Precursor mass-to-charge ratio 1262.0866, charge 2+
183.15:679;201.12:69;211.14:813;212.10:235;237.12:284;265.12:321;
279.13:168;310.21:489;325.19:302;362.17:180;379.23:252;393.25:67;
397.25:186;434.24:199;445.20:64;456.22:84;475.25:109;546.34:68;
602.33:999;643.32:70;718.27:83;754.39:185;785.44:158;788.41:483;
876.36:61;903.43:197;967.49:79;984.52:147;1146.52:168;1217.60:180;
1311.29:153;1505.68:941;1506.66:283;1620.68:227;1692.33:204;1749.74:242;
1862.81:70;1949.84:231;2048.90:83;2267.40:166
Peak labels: 434.24 -> y3, 602.33 -> y5, 788.41 -> y6, 903.43 -> y7, 1146.52 -> y9, 1505.68 -> y12, 1620.68 -> y13, 1749.74 -> y14, 1862.81 -> y15, 1949.84 -> y16, 2048.90 -> y17, 265.12 -> b2, 362.17 -> b3, 475.25 -> b4, 237.12 -> a2, 183.15 -> int PI-CO, 201.12 -> int SI, 211.14 -> int PI, 310.21 -> int PIV, 397.25 -> int PIVS, 456.22 -> int PAWT, 718.27 -> int PFDQDD
Sequences that fit:
#1 TYPIVSIEDPFDQDDWPAWTK - firm
Modifications: none
Precursor mass error: -2.2 ppm
Matched intensity: 72%
Backbone bonds with an ion: 13 of 20
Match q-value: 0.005
Precursor neutral mass: 2522.159 Da
Termini: one end was not made by the enzyme
Order not shown by the fragments: T1-Y2, P10-D12, Q13-D14, P17-A18, W19-K21

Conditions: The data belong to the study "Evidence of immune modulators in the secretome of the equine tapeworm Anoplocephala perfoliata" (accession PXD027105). Conditions of this sample: organism: Anoplocephala perfoliata; material: excretory-secretory products (culture supernatant of adult worms); medium: supplemented DMEM; time: 5 h in vitro maintenance. Enzyme: trypsin. The peptides were measured on Q Exactive HF.